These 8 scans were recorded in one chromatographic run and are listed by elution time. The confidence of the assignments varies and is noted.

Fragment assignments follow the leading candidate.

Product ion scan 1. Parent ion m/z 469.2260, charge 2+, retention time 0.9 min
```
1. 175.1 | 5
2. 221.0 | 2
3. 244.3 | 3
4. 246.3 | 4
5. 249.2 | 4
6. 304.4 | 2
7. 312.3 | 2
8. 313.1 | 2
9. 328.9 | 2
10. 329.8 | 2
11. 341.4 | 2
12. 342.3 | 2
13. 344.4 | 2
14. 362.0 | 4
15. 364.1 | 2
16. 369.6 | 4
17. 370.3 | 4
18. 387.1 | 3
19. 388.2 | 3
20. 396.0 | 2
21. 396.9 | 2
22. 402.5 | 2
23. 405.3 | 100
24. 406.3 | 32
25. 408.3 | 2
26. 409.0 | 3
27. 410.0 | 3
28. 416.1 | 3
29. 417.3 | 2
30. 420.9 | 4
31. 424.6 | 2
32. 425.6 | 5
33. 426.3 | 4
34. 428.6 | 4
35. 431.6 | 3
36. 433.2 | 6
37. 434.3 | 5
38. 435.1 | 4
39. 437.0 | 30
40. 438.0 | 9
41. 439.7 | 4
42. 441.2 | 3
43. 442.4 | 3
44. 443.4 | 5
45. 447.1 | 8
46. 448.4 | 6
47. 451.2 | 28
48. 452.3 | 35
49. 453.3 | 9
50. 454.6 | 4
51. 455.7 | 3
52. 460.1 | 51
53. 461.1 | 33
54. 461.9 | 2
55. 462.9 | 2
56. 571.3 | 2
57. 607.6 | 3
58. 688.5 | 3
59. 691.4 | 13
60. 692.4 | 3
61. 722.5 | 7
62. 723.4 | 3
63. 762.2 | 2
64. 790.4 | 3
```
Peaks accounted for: no assignments
Proposed sequence: no reliable match

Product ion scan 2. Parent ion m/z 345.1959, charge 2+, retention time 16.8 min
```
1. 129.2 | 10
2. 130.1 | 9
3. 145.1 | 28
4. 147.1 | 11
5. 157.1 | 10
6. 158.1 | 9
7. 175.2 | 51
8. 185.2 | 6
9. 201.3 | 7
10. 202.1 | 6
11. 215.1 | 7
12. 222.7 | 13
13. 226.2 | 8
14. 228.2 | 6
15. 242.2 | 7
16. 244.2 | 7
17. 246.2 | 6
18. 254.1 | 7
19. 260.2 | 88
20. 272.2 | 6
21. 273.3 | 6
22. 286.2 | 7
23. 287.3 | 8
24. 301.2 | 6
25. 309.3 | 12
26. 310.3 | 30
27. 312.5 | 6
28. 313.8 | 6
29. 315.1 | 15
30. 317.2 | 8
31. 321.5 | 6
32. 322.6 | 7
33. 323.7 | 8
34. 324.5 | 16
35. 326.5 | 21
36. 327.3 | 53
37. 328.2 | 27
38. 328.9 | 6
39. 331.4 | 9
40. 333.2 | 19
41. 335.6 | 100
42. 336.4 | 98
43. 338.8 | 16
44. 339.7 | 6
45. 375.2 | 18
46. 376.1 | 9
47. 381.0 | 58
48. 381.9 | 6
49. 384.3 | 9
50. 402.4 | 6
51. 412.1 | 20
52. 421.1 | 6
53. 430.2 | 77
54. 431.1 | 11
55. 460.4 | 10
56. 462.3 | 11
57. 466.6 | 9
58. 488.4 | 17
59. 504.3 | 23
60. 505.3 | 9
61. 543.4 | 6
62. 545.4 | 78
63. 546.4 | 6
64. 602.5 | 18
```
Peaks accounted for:
260.2 y2
545.4 y5
430.2 b5
145.1 b2
412.1 b5-H2O
602.5 y6
375.2 y3
488.4 y4
147.1 y1
431.1 b5 13C
129.2 y1-H2O
242.2 y2-H2O
546.4 y5 13C
202.1 b3
543.4 b6
Proposed sequence: SGGLDIK
Estimated confidence: 0.85
Other candidates: something else - 0.15

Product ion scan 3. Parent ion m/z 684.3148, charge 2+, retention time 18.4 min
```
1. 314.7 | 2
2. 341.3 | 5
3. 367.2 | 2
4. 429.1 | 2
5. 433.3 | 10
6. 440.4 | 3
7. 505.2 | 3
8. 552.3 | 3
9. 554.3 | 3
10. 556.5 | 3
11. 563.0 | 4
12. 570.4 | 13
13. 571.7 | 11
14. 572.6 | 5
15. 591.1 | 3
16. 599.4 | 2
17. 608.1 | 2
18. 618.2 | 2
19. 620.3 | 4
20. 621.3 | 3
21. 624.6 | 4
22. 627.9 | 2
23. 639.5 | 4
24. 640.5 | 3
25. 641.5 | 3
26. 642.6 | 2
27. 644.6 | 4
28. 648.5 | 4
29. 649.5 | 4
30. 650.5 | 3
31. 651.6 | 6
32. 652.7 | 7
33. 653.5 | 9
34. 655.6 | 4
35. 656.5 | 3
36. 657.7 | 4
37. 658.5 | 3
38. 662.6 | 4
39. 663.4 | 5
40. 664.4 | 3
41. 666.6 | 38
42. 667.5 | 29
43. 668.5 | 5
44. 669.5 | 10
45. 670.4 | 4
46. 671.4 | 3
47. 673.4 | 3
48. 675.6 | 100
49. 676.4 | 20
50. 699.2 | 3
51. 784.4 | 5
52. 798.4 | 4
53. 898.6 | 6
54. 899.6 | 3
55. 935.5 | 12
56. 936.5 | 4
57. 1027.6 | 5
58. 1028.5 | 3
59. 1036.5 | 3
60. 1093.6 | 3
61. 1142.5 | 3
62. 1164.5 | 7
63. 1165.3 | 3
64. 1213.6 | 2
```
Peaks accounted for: no assignments
Proposed sequence: none found

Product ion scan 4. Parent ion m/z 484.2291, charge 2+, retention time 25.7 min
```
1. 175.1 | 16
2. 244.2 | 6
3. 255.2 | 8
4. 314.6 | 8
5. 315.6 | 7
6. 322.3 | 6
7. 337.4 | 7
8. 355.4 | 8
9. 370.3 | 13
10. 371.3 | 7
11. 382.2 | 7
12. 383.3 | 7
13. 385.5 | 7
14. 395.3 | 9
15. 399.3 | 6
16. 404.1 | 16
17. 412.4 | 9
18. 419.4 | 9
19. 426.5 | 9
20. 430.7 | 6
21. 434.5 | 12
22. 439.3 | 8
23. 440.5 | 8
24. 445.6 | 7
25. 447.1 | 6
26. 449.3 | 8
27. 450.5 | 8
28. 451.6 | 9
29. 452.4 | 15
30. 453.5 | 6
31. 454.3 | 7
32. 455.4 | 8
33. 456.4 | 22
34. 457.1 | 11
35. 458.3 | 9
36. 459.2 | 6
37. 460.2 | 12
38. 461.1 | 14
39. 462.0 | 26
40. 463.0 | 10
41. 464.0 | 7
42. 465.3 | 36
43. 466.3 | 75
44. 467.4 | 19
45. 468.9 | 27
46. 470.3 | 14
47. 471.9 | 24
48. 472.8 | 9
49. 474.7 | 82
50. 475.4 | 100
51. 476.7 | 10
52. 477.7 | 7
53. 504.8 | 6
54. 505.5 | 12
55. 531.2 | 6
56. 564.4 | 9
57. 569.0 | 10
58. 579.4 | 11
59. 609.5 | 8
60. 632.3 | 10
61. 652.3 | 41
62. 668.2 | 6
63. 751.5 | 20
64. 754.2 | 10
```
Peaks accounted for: no assignments
Proposed sequence: no reliable match

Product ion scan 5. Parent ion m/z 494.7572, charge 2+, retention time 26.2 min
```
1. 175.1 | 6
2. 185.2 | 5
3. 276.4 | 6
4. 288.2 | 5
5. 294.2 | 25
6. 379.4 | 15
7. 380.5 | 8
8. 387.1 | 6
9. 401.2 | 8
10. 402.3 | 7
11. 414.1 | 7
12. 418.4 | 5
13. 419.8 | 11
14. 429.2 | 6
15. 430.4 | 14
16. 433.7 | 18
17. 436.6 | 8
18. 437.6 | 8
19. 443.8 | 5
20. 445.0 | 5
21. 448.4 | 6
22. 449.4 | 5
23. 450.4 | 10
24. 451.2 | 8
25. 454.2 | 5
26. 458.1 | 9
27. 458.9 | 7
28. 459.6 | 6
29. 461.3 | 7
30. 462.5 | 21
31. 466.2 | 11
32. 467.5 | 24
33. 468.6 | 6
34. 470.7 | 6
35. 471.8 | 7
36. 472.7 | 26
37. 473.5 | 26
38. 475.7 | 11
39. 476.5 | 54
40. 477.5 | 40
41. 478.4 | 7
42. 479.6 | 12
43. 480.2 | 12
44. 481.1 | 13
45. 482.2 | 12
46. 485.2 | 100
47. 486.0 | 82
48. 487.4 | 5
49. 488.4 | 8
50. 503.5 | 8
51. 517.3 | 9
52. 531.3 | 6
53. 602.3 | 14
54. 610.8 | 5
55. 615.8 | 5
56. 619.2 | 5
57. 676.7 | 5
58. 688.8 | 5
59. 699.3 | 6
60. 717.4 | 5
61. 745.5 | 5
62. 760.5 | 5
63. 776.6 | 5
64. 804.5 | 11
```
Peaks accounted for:
602.3 y5
804.5 y7
175.1 y1
387.1 b4
699.3 y6-H2O
288.2 y2
717.4 y6
185.2 b2
Proposed sequence: SPSDVTNLR
Estimated confidence: 0.98

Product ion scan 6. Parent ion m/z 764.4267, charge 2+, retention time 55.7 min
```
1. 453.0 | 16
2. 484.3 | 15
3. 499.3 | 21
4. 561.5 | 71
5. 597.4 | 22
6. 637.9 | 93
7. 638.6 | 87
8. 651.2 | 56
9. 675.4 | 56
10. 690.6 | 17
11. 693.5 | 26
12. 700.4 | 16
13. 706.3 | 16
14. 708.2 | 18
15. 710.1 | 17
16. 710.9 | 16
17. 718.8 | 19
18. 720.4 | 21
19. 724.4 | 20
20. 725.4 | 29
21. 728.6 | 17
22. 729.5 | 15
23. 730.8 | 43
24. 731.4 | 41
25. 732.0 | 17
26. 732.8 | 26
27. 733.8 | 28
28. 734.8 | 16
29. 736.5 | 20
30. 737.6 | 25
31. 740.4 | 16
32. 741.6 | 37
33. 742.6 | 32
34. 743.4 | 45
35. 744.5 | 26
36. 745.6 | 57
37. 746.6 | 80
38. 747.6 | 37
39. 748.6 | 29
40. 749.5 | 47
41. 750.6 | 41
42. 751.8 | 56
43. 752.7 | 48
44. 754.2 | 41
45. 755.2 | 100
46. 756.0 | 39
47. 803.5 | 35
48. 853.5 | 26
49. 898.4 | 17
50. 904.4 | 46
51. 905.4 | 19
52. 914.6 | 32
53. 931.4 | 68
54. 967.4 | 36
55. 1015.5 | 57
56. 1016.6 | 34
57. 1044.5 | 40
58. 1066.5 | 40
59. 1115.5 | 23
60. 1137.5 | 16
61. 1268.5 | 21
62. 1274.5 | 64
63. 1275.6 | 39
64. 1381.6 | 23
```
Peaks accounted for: no assignments
Proposed sequence: unidentified

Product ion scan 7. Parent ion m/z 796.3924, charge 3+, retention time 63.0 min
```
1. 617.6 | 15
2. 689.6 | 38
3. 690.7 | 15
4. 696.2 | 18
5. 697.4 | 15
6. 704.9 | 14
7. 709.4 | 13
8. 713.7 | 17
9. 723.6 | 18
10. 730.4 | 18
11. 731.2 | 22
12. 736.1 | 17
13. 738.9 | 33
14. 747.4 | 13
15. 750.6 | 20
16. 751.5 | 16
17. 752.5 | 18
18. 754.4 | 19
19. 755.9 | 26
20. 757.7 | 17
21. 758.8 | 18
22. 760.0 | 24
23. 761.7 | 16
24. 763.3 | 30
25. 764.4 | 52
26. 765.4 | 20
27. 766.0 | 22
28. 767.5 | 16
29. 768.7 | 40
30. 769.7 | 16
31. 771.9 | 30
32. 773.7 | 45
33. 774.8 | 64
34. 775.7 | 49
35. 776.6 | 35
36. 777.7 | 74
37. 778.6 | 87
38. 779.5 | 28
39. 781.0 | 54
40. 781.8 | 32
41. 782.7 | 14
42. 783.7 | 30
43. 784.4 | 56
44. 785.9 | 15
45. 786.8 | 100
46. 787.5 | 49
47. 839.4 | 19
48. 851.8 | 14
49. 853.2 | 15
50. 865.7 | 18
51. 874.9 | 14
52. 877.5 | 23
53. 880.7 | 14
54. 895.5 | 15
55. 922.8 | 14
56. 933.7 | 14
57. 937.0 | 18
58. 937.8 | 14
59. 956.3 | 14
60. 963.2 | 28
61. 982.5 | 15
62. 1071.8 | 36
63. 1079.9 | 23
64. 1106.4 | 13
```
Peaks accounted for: no assignments
Proposed sequence: no reliable match

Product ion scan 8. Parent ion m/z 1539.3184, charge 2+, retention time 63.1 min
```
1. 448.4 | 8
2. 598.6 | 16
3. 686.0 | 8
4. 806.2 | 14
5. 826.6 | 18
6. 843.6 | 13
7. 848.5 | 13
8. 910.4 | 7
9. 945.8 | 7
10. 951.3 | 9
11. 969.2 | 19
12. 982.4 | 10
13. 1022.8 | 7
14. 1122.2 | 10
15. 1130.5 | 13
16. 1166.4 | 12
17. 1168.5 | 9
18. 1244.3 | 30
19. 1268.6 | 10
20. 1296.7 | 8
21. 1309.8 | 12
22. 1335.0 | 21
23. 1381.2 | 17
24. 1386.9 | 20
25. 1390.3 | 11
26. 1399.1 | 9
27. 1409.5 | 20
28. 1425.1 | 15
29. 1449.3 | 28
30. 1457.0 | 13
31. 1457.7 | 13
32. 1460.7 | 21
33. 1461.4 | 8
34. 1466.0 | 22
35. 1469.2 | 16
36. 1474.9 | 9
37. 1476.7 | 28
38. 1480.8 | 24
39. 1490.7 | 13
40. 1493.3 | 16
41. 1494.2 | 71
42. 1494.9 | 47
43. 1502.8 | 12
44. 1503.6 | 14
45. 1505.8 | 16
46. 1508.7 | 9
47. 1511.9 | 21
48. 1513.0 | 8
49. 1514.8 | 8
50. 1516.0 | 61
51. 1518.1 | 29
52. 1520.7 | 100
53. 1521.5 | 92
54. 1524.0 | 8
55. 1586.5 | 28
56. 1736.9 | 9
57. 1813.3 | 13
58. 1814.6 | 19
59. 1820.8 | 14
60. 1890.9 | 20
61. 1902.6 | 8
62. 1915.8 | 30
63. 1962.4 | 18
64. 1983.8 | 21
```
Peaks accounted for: no assignments
Proposed sequence: unknown

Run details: Sample from Magallana gigas. Cleavage enzyme: trypsin. For these spectra the fragmentation method was CID. Fragment masses are of low resolution, good to about 0.5 m/z.